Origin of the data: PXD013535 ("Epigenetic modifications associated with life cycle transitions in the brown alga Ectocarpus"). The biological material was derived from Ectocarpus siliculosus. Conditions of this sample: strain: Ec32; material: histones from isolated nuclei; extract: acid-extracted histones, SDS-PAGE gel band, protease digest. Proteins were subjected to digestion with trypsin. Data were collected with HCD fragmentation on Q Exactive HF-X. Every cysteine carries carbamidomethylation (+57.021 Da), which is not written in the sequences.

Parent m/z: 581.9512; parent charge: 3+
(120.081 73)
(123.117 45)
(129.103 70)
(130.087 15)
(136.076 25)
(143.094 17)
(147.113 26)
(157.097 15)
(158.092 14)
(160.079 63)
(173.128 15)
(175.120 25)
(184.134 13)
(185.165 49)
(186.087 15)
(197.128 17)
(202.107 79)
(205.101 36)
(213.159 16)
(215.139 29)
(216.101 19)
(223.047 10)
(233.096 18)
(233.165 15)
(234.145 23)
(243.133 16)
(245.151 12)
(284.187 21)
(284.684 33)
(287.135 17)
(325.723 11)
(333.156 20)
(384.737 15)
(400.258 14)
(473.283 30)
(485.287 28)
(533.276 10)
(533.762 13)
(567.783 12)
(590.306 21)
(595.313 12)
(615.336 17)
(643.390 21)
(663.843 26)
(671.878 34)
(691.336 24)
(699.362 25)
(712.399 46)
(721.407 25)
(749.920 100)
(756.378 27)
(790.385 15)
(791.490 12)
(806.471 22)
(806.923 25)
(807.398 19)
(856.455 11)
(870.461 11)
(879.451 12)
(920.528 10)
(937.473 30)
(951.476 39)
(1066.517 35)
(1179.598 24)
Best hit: MTNAFLEFVGRDESK (0.99)
PTMs: none
Chemical formula: C76H118N20O25S
Calculated monoisotopic mass: 1742.8298 Da
Error: +1.1 ppm
Matched intensity: 32%
Backbone bonds with an ion: 9 of 14
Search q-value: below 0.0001
Neutral mass: 1742.832 Da
Ions assigned: 120.081: Imm-F | 129.103: y(1)-H2O | 205.101: a(2) | 1066.517: y(9) | 937.473: y(8) | 756.378: y(13)(2+) | 663.843: y(11)(2+) | 147.113: y(1) | 699.362: y(12)(2+) | 1179.598: y(10) | 691.336: y(6) | 234.145: y(2) | 590.306: y(10)(2+) | 333.156: internal-NAF | 233.096: b(2) | 287.135: internal-TNA | 130.087: y(1)-NH3 | 533.762: y(9)(2+)